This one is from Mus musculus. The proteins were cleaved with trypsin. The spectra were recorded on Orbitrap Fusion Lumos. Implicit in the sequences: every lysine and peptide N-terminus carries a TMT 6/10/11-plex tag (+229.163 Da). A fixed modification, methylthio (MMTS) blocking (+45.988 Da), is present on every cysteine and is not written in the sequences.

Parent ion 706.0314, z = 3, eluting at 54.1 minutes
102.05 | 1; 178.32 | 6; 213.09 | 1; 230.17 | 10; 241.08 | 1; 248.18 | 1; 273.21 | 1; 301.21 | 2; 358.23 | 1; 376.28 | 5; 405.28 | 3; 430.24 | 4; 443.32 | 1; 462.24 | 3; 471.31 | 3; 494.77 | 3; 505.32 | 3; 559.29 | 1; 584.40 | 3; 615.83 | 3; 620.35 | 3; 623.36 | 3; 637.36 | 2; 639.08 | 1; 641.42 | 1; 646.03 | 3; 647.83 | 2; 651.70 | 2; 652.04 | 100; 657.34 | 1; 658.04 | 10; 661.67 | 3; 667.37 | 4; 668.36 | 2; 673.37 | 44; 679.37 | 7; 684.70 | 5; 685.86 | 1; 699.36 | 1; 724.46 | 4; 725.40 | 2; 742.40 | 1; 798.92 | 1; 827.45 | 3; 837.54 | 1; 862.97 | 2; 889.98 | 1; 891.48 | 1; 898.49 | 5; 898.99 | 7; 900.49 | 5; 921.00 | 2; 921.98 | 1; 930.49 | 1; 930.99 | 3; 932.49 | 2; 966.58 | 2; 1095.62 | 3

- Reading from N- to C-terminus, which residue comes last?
  Lysine, i.e. K.

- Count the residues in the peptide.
  Length: 14 residues.

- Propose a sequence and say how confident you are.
  AGLLGT(+79.97)LEEM(+15.99)RDEK
P(correct): 99%

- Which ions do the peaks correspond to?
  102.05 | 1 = imm E; 178.32 | 6 = n/a; 213.09 | 1 = n/a; 230.17 | 10 = cleaved tag; 241.08 | 1 = n/a; 248.18 | 1 = n/a; 273.21 | 1 = a1; 301.21 | 2 = b1; 358.23 | 1 = b2; 376.28 | 5 = y1; 405.28 | 3 = n/a; 430.24 | 4 = y5-CH4SO^2; 443.32 | 1 = a3; 462.24 | 3 = y5^2; 471.31 | 3 = b3; 494.77 | 3 = n/a; 505.32 | 3 = y2; 559.29 | 1 = n/a; 584.40 | 3 = b4; 615.83 | 3 = y8-CH4SO^2; 620.35 | 3 = y3; 623.36 | 3 = n/a; 637.36 | 2 = n/a; 639.08 | 1 = n/a; 641.42 | 1 = b5; 646.03 | 3 = n/a; 647.83 | 2 = y8^2; 651.70 | 2 = n/a; 652.04 | 100 = n/a; 657.34 | 1 = n/a; 658.04 | 10 = n/a; 661.67 | 3 = n/a; 667.37 | 4 = n/a; 668.36 | 2 = n/a; 673.37 | 44 = prec-H3PO4^3; 679.37 | 7 = n/a; 684.70 | 5 = prec-CH4SO^3; 685.86 | 1 = n/a; 699.36 | 1 = n/a; 724.46 | 4 = b6-H3PO4; 725.40 | 2 = n/a; 742.40 | 1 = n/a; 798.92 | 1 = n/a; 827.45 | 3 = n/a; 837.54 | 1 = b7-H3PO4; 862.97 | 2 = n/a; 889.98 | 1 = n/a; 891.48 | 1 = n/a; 898.49 | 5 = n/a; 898.99 | 7 = n/a; 900.49 | 5 = n/a; 921.00 | 2 = n/a; 921.98 | 1 = n/a; 930.49 | 1 = n/a; 930.99 | 3 = n/a; 932.49 | 2 = n/a; 966.58 | 2 = b8-H3PO4; 1095.62 | 3 = b9-H3PO4

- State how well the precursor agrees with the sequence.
  That is an error of +1.7 ppm, since the calculated m/z is 706.0302.

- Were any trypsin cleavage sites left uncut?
  1, located after R11.

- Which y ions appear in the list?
  y1, y2, y3, y5 and y8.